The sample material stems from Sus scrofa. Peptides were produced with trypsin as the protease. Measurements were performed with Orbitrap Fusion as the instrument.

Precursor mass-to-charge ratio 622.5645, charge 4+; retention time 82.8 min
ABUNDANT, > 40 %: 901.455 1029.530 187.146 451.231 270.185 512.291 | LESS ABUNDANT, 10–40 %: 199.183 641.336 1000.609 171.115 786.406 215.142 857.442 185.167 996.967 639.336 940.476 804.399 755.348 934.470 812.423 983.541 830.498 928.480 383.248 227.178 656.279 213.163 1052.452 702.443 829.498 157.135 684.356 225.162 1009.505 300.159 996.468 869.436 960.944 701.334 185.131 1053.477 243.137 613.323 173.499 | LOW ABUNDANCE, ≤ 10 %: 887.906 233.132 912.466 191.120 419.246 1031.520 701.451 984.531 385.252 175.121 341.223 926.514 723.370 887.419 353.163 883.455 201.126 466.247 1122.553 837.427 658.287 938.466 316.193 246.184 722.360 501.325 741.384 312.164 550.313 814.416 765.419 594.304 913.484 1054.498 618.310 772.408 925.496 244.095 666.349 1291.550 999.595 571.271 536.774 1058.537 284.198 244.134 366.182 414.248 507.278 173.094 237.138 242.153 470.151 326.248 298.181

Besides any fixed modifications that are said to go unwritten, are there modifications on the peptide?
Yes, the peptide carries trioxidation on C14.

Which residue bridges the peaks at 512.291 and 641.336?
Difference 129.045, in line with glutamate (E) (residue mass 129.043).

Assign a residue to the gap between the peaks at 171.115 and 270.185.
gap=99.070; residue=valine (V); residue mass=99.068

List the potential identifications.
GLVLIAFSQHLQQC[Trioxidation]PYEEHVK
Posterior probability: 0.90

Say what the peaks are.
171.115 is b2 | 246.184 is y2 | 270.185 is b3 | 312.164 is y5-H2O^2+ | 326.248 is internal LVL | 353.163 is internal SQH | 366.182 is internal EHV | 383.248 is y3 | 451.231 is y7^2+ | 466.247 is internal SQHL | 507.278 is internal QHLQ | 512.291 is y4 | 618.310 is precursor-NH3^4+ | 641.336 is y5 | 656.279 is internal PYEEH | 755.348 is internal PYEEHV | 804.399 is y6 | 883.455 is y7-H2O | 887.419 is y14^2+ | 901.455 is y7 | 960.944 is y15^2+ | 996.468 is y16^2+ | 996.967 is y16^2+ isotope | 1052.452 is y8 | 1291.550 is y10-NH3

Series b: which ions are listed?
b2 and b3.

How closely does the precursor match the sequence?
+1.0 ppm, based on a calculated m/z of 622.5639.